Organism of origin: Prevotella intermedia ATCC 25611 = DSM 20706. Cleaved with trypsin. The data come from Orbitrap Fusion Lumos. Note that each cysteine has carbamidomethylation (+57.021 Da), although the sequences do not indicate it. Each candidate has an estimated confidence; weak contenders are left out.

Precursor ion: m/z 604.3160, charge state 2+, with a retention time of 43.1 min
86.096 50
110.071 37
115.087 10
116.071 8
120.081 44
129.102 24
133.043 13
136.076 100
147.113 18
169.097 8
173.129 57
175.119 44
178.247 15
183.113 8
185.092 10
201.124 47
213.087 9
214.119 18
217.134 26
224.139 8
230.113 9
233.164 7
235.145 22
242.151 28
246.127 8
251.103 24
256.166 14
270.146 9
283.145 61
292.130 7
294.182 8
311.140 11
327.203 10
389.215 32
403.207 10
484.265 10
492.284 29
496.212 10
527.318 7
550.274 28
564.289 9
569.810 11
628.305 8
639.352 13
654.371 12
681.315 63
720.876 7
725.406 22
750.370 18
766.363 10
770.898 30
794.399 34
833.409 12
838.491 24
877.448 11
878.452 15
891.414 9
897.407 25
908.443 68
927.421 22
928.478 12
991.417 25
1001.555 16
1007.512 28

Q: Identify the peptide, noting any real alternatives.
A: SLVNLMFNNR, 0.99

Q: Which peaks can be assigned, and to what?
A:
86.096: immonium L/I
120.081: immonium F
173.129: a2
175.119: y1
183.113: b2-H2O
201.124: b2
327.203: internal LVN
403.207: y3
527.318: b5
550.274: y4
681.315: y5
794.399: y6
891.414: y7-NH3
908.443: y7
1007.512: y8

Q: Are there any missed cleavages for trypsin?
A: No, none.

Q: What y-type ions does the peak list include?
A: y1, y3, y4, y5, y6, y7 and y8.

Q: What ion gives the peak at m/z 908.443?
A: m/z: 908.443 | Ion: y7 | Description: the last 7 residues (NLMFNNR), charge 1+